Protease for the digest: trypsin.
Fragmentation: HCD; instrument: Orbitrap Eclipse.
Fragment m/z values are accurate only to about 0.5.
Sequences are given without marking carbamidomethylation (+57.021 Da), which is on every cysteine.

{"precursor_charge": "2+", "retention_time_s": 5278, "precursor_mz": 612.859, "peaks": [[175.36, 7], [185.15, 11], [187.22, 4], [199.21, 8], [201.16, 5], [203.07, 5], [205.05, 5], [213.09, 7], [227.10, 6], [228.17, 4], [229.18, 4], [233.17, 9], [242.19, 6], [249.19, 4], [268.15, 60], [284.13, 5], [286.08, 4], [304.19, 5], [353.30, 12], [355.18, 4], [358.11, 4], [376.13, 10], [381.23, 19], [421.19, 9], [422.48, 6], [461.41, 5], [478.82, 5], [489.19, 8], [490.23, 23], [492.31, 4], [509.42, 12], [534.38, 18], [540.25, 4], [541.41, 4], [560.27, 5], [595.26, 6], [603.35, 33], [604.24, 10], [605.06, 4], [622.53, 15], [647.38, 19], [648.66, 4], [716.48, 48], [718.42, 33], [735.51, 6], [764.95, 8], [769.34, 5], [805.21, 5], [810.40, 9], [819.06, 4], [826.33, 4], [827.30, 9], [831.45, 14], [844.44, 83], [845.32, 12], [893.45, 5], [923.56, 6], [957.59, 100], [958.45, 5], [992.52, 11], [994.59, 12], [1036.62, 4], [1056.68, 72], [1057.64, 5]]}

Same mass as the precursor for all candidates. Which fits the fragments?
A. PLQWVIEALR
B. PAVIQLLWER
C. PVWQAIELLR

Choose B, PAVIQLLWER.

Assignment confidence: 99%
Fragment assignments: 304.19 y2 +ER | 490.23 y3 +W | 603.35 y4 +L | 716.48 y5 +L | 844.44 y6 +Q | 957.59 y7 +I | 1056.68 y8 +V | 268.15 b3 +PAV | 381.23 b4 +I | 509.42 b5 +Q | 622.53 b6 +L | 735.51 b7 +L | 492.31 b5-NH3 | 353.30 a4 | 604.24 y4+i | 845.32 y6+i | 958.45 y7+i | 1057.64 y8+i